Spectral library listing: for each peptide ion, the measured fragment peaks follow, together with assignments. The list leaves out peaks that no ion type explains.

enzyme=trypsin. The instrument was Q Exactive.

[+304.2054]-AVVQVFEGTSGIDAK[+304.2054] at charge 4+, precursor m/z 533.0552
101.071 22 immonium Q
305.209 25 intact tag
334.139 7 FEG internal
376.247 79 b1
447.322 7 a2
451.316 89 y1
475.315 100 b2
522.352 43 y2
574.385 46 b3
637.381 39 y3
702.441 48 b4
801.509 34 b5
807.480 6 y5
Posterior probability: 0.99

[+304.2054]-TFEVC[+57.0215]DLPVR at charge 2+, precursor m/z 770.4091
169.132 9 PV-CO internal
175.118 37 y1
197.128 5 PV internal
354.213 30 y3-NH3
371.239 22 y3
375.132 4 VC[+57.0215]D internal
406.256 18 b1
467.296 4 y4-NH3
484.323 100 y4
553.327 6 b2
599.350 4 y5
759.375 10 y6
761.396 10 parent-H2O²⁺
781.439 4 b4
858.440 18 y7
987.478 12 y8
1056.499 24 b6
1134.561 21 y9
Posterior probability: 0.99

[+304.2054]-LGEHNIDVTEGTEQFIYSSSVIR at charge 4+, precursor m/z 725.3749
101.071 16 immonium Q
102.055 30 immonium E
110.071 27 immonium H
136.076 32 immonium Y
141.066 7 GT-H2O internal
159.076 4 GT internal
175.119 28 y1
203.103 5 TE-CO internal
213.087 7 TE-H2O internal
231.095 9 TE internal
240.098 14 EQ-H2O internal
258.106 6 EQ internal
270.108 10 TEG-H2O internal
271.176 9 y2-NH3
288.119 10 TEG internal
288.202 7 y2
343.160 7 NID internal
371.211 14 b4²⁺
387.271 5 y3
418.292 12 b1
428.233 41 b5²⁺
474.304 12 y4
484.775 19 b6²⁺
533.777 8 b7-NH3²⁺
542.288 91 b7²⁺
591.822 38 b8²⁺
604.358 16 b3
633.340 40 b9-H2O²⁺
642.345 14 b9²⁺
648.366 54 y6
697.859 10 b10-H2O²⁺
706.866 14 b10²⁺
735.375 16 b11²⁺
741.413 10 b4
776.898 24 b12-H2O²⁺
785.898 4 b12²⁺
786.400 5 b12²⁺+i
793.418 7 y7-H2O
794.408 5 y7-NH3
811.429 100 y7
841.416 7 b13-H2O²⁺
841.917 10 b13-NH3²⁺
850.421 8 b13²⁺
855.461 10 b5
914.452 8 b14²⁺
924.515 36 y8
968.538 9 b6
1071.584 19 y9
1083.567 11 b7
1182.635 16 b8
Posterior probability: 0.99